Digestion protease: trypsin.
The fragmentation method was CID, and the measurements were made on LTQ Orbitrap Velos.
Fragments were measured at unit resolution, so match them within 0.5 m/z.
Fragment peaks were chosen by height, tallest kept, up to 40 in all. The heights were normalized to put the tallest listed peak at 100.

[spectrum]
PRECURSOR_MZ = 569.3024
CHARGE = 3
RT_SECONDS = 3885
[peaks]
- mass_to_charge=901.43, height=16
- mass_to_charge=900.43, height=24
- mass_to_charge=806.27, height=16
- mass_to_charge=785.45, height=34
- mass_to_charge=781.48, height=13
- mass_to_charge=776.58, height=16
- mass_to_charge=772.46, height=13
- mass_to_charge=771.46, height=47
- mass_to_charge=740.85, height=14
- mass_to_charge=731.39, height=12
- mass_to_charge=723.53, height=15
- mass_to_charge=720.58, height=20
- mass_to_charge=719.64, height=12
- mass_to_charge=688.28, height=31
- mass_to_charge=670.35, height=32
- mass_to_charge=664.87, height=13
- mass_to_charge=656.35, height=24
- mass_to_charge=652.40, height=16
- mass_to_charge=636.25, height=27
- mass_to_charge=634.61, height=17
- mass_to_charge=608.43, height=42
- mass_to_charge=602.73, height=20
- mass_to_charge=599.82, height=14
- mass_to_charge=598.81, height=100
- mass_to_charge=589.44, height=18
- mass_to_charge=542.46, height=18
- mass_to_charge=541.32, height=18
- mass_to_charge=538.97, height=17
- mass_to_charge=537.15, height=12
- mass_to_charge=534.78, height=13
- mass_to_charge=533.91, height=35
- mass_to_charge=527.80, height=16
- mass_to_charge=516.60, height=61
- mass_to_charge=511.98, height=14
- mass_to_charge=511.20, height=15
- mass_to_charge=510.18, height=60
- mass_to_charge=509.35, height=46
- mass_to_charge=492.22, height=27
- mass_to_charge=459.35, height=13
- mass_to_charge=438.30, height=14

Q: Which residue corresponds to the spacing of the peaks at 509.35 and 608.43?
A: It works out to 99.08, which fits valine (V) (residue mass 99.07).

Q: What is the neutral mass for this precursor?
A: That works out to 1704.885 Da: (m/z − 1.00728) × 3.

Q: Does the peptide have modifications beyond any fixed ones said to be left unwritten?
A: Yes, modified as follows: a heavy SILAC label on K1, carbamidomethylation on C5, a heavy SILAC label on K6 and a heavy SILAC label on K14.

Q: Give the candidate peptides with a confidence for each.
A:
- K(+8)EEDC(cam)K(+8)EYVAAVLK(+8): almost certain, 99%

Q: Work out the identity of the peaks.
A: y4 at 438.30, b7-18(2+) at 459.35, b4-18 or y5-17 at 492.22, y5 at 509.35, b4 at 510.18, b4 iso1 at 511.20, y10(2+) at 598.81, y6 at 608.43, y11(2+) at 656.35, b11(2+) or b5 at 670.35, y7 at 771.46, y7 iso1 at 772.46, b13(2+) or y13-18(2+) at 776.58, y13(2+) at 785.45, b6 at 806.27, y8 at 900.43, y8 iso1 at 901.43

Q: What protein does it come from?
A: Vacuolar protein sorting-associated protein 11 homolog (VPS11, Q9H270), residues 730 to 743.

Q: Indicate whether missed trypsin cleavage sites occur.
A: Missed cleavages: none.

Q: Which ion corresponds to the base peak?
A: m/z 598.81 corresponds to y10(2+), i.e. the last 10 residues (CKEYVAAVLK), charge 2+.